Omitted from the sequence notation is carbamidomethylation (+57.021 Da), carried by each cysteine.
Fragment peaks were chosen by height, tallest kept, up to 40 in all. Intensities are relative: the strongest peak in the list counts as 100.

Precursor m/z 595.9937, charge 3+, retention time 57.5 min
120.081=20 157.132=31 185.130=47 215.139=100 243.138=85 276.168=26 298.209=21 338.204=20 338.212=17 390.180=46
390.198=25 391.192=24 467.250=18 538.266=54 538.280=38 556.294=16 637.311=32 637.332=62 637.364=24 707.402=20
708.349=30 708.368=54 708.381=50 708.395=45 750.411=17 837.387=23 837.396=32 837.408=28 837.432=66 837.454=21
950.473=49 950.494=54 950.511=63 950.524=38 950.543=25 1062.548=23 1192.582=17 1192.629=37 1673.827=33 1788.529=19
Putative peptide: unassigned

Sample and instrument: Species sampled: Gossypium hirsutum. Sample details: material: cottonseed meal protein isolate; treatment: gossypol removal (phosphoric acid in ethanol). Digestion protease: trypsin. Spectra from TripleTOF 6600.